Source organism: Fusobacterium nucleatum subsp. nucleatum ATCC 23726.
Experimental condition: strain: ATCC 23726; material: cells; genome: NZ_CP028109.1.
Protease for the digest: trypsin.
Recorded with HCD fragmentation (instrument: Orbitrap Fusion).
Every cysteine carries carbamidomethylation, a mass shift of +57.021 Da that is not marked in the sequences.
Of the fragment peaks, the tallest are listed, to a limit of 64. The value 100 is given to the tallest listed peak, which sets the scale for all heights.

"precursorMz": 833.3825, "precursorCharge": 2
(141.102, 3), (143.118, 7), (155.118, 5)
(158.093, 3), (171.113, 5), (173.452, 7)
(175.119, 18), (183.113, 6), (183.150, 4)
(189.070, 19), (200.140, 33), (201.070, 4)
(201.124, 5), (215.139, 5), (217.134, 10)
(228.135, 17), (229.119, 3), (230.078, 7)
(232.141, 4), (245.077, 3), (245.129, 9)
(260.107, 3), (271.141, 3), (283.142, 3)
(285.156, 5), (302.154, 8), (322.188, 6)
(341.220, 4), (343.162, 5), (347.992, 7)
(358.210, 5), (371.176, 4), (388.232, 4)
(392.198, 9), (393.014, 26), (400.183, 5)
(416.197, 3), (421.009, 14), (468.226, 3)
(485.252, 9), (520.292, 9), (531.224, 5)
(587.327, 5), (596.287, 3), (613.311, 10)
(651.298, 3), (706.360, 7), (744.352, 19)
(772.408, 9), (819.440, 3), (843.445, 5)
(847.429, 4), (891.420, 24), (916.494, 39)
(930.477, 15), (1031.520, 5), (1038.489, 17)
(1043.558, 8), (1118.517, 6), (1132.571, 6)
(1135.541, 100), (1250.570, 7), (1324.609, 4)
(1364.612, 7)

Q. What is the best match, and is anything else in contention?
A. MGLNDPFFMQYFR - 99%

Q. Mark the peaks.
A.
y1: 175.119
y2: 322.188
y3: 485.252
y4: 613.311
y5: 744.352
y6: 891.420
y7: 1038.489
y8: 1135.541
y9: 1250.570
y10: 1364.612
b2: 189.070
b3: 302.154
b4: 416.197
b5: 531.224
y1-NH3: 158.093
y3-NH3: 468.226
y4-NH3: 596.287
y8-NH3: 1118.517
int GL-CO: 143.118
int GL: 171.113
int LN-CO: 200.140
int PF-CO: 217.134
int LN: 228.135
int ND: 230.078
int PF: 245.129
int MQ: 260.107
int GLN: 285.156
int LND: 343.162
int PFF: 392.198
int GLND: 400.183
int PFFMQ: 651.298